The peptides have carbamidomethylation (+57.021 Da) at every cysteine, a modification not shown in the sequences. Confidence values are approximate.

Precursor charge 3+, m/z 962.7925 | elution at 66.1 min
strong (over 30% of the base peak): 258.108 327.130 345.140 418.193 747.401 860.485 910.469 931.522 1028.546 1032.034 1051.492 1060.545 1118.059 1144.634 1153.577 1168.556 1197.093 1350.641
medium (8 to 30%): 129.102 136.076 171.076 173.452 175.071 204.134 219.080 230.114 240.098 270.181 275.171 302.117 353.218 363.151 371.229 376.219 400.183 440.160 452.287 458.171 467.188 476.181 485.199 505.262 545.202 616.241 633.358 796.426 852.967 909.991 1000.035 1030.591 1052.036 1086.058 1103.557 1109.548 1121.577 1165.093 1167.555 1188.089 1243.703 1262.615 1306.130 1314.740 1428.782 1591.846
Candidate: SSTSMSADGPM[Oxidation]NLYNAVNVAINKETAGK (prob. 99%)
Modifications: oxidation on M11
Monoisotopic mass: 2885.3535 Da
Mass error: +0.7 ppm
Intensity explained: 69%
Bonds covered: 24 of 27
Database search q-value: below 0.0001
Protein: L-asparagine amidohydrolase (ansA, A0AA86AQI4)
Species: Sulfurospirillum multivorans
Measured neutral mass: 2885.356 Da
Order taken from the database: P10-M11, G27-K28
What each peak is:
| m/z | ion |
|---|---|
| 129.102 | y1-H2O |
| 136.076 | imm Y |
| 175.071 | b2 |
| 204.134 | y2 |
| 219.080 | internal SM |
| 230.114 | internal TAG |
| 258.108 | b3-H2O |
| 275.171 | y3 |
| 302.117 | internal GPM[Oxidation] |
| 345.140 | b4-H2O |
| 363.151 | b4 |
| 376.219 | y4 |
| 476.181 | b5-H2O |
| 505.262 | y5 |
| 633.358 | y6 |
| 747.401 | y7 |
| 796.426 | y15^2 |
| 852.967 | y16^2 |
| 860.485 | y8 |
| 909.991 | y17^2 |
| 931.522 | y9 |
| 1000.035 | y19-CH4SO^2 |
| 1028.546 | y20-CH4SO^2 |
| 1030.591 | y10 |
| 1032.034 | y19^2 |
| 1052.036 | y20-NH3^2 |
| 1060.545 | y20^2 |
| 1086.058 | y21-CH4SO^2 |
| 1109.548 | y21-NH3^2 |
| 1118.059 | y21^2 |
| 1121.577 | y22-CH4SO^2 |
| 1144.634 | y11 |
| 1153.577 | y22^2 |
| 1165.093 | y23-CH4SO^2 |
| 1188.089 | y23-H2O^2 |
| 1197.093 | y23^2 |
| 1243.703 | y12 |
| 1262.615 | y24^2 |
| 1306.130 | y25^2 |
| 1314.740 | y13 |
| 1428.782 | y14 |
| 1591.846 | y15 |

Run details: Species in the dataset: Sulfurospirillum multivorans and Sulfurospirillum cavolei NBRC 109482. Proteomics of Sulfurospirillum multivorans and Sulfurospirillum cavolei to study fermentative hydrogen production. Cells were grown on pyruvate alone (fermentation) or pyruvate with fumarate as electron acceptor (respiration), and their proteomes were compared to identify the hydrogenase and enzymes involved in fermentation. Sample conditions: material: cells; extract: crude extract, short SDS gel cleanup. The proteins were cleaved with trypsin. Fragmentation by HCD; spectra measured on Orbitrap Fusion.